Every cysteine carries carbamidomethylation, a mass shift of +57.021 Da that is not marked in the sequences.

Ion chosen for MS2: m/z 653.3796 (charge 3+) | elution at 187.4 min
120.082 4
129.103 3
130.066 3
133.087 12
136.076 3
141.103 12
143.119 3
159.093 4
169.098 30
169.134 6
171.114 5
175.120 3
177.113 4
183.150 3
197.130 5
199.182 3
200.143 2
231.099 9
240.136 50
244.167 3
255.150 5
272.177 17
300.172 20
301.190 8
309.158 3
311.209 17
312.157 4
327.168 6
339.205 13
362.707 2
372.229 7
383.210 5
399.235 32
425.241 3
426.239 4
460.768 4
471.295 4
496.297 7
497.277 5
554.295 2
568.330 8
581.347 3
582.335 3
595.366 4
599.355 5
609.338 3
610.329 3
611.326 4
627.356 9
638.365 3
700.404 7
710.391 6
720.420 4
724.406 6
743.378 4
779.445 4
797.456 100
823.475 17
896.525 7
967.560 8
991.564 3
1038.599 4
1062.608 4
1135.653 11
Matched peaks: 797.456 is y8 | 240.136 is PAA internal | 169.098 is PA internal | 300.172 is b2 | 823.475 is b7 | 272.177 is a2 | 339.205 is VPAA internal | 141.103 is PA-CO internal | 1135.653 is y12 | 627.356 is b5 | 301.190 is y3 | 967.560 is y10 | 568.330 is y12++ | 372.229 is y4 | 700.404 is y7 | 896.525 is y9 | 169.134 is PV-CO internal | 724.406 is b6 | 327.168 is PTQ internal | 599.355 is y6 | 197.130 is PV internal | 497.277 is PTQVA internal | 171.114 is AV internal | 312.157 is DPV internal | 1062.608 is b10 | 159.093 is imm W | 471.295 is y5 | 426.239 is VPTQ internal | 779.445 is y8-H2O | 1038.599 is y11 | 309.158 is PTQ-H2O internal | 244.167 is y2 | 609.338 is b5-H2O | 129.103 is y1-H2O | 143.119 is AV-CO internal | 425.241 is VIDP internal | 991.564 is b9 | 554.295 is PTQVAG internal
Sequence: WLVIDPVPAAVPTQVAGPK
Estimated probability: 99%
Modified residues: none
Precursor mass error: +6.8 ppm
Matched intensity: 73%
Bond coverage: 14 of 18
Neutral mass: 1957.117 Da
Residues the ladder does not order: W1-L2, V3-D5, P18-K19

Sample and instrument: Origin (species): Homo sapiens. Sample conditions: method: Q Exactive, LC-MS/MS. Digested with trypsin. Ion dissociation was performed by HCD.